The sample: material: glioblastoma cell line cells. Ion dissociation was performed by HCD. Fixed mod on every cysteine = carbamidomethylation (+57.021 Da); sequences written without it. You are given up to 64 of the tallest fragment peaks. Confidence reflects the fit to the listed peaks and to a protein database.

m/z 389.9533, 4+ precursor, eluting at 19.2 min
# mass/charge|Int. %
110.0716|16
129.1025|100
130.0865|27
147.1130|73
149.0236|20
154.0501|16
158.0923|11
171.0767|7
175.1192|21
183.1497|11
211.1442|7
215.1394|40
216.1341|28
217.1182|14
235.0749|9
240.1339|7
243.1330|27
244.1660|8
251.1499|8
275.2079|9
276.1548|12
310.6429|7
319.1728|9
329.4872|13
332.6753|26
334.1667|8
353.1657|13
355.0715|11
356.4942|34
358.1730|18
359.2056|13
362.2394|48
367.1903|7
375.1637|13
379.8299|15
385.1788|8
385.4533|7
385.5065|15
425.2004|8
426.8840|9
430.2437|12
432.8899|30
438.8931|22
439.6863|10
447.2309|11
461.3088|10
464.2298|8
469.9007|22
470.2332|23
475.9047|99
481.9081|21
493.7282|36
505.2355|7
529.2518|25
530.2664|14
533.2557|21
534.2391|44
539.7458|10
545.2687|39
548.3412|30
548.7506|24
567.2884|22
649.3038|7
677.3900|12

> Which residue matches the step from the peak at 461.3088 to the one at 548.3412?
Difference 87.0324, in line with serine (S) (residue mass 87.0320).

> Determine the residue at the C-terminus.
Lysine, K.

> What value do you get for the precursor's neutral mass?
The value is 1555.784 Da, the product of (m/z − 1.00728) and 4.

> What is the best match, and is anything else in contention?
LEEKHNEESVSKK (confidence 99%)

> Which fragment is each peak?
- 110.07: Imm-H
- 129.10: y1-18
- 130.09: y1-17
- 147.11: y1
- 215.14: a2
- 243.13: b2
- 275.21: y2
- 319.17: b5^2+
- 362.24: y3
- 367.19: b6-18^2+
- 385.45: p-18^4+
- 438.89: y11^3+
- 461.31: y4
- 481.91: y12^3+
- 505.24: b8^2+
- 539.75: b9-18^2+
- 548.34: y5
- 548.75: b9^2+
- 677.39: y6

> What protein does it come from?
Early endosome antigen 1 (EEA1, Q15075), residues 321 to 333.

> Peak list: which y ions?
y1, y2, y3, y4, y5, y6, y11 and y12.